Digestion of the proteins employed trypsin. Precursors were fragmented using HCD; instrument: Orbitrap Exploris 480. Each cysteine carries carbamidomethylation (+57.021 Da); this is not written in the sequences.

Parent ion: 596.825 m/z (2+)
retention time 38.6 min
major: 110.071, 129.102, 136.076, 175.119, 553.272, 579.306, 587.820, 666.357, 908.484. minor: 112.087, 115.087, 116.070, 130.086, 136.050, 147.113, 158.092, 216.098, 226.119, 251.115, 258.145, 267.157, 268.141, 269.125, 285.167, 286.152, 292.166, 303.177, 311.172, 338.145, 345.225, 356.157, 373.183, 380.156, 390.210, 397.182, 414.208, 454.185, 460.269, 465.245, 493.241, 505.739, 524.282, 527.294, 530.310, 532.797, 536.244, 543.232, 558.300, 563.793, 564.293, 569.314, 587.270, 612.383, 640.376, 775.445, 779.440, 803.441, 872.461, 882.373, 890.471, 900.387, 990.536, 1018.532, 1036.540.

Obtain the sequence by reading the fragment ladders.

With m/z 596.825 and charge 2+, the precursor has a neutral mass of 1191.635 Da.

y ions read from the C-terminal end; the starting point is water plus a proton (19.018):
y1 175.119: +156.101 = R
y2 303.177: +128.058 = Q
y3 390.210: +87.033 = S
y4 553.272: +163.062 = Y
y5 666.357: +113.085 = L/I
y6 779.440: +113.083 = L/I
y7 908.484: +129.044 = E
Delta (MH+ - last y): 284.16 = a gap that could be Q + R

b-ion series, N-terminus onward, starting at 1.007 (a proton):
b2 285.167: +284.160 = a gap that could be Q + R
b3 414.208: +129.041 = E
b4 527.294: +113.086 = L/I
b5 640.376: +113.082 = L/I
b6 803.441: +163.065 = Y
b7 890.471: +87.030 = S
b8 1018.532: +128.061 = Q
How far from the last b ion to MH+ minus water? 156.10 = R

From these steps alone: <284.160>ELLYSQR. Any L could be I.

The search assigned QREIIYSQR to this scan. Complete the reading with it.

Gap 284.160 -> QR (284.160)
The peptide's calculated mass is 1191.636 Da.

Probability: 99%
Annotated peaks: y1 at 175.119, y2 at 303.177, y3 at 390.210, y4 at 553.272, y5 at 666.357, y6 at 779.440, y7 at 908.484, y8++ at 532.797, b2 at 285.167, b3 at 414.208, b4 at 527.294, b5 at 640.376, b6 at 803.441, b7 at 890.471, b8 at 1018.532, y1-NH3 at 158.092, y2-NH3 at 286.152, y3-NH3 at 373.183, y4-NH3 at 536.244, y8-NH3++ at 524.282, b2-H2O at 267.157, b2-NH3 at 268.141, b3-NH3 at 397.182, b7-H2O at 872.461, a5 at 612.383, a6 at 775.445, a8 at 990.536, precursor-H2O++ at 587.820, int(SQ) at 216.098, Imm-R-NH3 at 112.087, Imm-Y at 136.076